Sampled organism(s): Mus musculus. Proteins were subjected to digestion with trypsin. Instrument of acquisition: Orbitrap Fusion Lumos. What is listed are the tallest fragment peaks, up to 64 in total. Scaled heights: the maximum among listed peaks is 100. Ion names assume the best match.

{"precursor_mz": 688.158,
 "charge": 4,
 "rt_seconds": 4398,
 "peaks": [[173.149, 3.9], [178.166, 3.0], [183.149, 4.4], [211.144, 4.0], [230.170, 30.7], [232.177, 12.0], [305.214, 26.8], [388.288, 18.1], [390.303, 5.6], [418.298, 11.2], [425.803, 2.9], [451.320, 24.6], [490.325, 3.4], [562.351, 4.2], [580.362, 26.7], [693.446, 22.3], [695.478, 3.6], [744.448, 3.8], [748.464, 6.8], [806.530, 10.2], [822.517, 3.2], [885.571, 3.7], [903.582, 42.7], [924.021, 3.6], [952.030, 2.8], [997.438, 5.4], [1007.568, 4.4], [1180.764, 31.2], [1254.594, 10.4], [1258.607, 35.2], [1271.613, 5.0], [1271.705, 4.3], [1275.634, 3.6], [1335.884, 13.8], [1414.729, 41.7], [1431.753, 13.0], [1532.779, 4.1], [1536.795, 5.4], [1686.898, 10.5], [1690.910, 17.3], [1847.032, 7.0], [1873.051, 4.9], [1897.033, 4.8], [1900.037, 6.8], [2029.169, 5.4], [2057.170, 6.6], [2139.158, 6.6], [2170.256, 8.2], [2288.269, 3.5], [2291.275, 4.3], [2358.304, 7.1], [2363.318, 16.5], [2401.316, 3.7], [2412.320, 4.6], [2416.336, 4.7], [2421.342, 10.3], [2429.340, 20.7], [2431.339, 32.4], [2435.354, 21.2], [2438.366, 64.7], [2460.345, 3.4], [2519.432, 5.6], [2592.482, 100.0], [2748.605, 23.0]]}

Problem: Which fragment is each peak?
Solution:
451.32  y1 +K[+304.2071]
580.36  y2 +E
693.45  y3 +L
806.53  y4 +L
903.58  y5 +P
1335.88  y6 +K[+304.2071]
418.30  b1 +[+304.2071]-L
425.80  b2²⁺ +K[+304.2071]
490.33  b3²⁺ +E
1414.73  b6 +C[+57.0215]C[+57.0215]D
1847.03  b7 +K[+304.2071]
924.02  b7²⁺
2057.17  b9 +PL
2170.26  b10 +L
562.35  y2-H2O
885.57  y5-H2O
390.30  a1
2029.17  a9
305.21  cleaved tag

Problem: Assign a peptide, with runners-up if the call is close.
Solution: {"[+304.2071]-LK[+304.2071]EC[+57.0215]C[+57.0215]DK[+304.2071]PLLEK[+304.2071]": "99%"}

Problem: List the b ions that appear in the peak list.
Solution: b1, b2, b3, b6, b7, b9 and b10.

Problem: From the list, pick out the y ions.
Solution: y1, y2, y3, y4, y5 and y6.

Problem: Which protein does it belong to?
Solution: Albumin (ALB, P02769, Bos taurus), residues 298 to 309.

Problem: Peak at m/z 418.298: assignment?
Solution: mz=418.298; ion=b1; description=the first residue (L), charge 1+